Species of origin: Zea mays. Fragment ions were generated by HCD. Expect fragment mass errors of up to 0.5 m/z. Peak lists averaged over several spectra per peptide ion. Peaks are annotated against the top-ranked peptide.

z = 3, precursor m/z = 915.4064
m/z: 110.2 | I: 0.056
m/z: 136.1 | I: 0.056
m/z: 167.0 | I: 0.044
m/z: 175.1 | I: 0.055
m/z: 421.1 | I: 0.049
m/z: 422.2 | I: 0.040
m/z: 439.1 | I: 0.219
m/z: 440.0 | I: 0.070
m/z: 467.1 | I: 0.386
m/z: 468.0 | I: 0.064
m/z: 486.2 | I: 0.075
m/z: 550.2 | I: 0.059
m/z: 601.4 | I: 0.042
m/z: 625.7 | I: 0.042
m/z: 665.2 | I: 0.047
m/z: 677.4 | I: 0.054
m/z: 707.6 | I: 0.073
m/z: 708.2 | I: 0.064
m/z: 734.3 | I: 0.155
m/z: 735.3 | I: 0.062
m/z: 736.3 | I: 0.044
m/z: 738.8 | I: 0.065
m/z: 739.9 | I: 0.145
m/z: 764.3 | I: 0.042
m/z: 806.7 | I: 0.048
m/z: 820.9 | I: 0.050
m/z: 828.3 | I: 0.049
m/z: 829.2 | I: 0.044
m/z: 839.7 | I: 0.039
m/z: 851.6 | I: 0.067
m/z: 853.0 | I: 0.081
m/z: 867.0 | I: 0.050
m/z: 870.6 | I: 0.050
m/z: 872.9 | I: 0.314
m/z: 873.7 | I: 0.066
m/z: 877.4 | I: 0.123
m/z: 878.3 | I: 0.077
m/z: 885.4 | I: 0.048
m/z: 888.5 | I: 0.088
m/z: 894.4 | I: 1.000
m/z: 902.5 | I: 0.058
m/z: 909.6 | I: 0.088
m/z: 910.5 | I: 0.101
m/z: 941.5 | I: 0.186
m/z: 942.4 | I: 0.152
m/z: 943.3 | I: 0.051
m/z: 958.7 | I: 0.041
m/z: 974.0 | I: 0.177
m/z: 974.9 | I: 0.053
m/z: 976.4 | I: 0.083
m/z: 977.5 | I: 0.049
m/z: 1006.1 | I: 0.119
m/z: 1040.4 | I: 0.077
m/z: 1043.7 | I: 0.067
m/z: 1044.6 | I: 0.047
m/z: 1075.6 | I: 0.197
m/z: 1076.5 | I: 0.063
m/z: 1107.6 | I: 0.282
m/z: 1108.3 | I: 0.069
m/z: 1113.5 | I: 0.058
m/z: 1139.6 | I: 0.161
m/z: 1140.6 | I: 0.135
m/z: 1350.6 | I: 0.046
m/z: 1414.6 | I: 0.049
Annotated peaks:
467.1 → b5
439.1 → a5
941.5 → y7
1139.6 → y20++
734.3 → b8
739.9 → y12++
1006.1 → y17++
909.6 → p-H2O+++
853.0 → b17++
468.0 → b5 iso1
735.3 → b8 iso1
550.2 → y4
902.5 → b18++
110.2 → imm H
136.1 → imm Y
175.1 → y1
828.3 → y6
421.1 → y3
665.2 → y5
ID: ANSGHPGLPM[Oxidation]GC[Carbamidomethyl]APM[Oxidation]GHVLYDEVM[Oxidation]R
Certainty: 90%
Alternative assignments: none found
Explained intensity: 32%; Bond coverage: 10 of 24; Protein match: Transketolase, chloroplastic (Q7SIC9); Residues: 34-58; Taxon: Zea mays; Order not shown by the fragments: A1-H5, P6-L8, P9-A13, P14-H17, V23-M24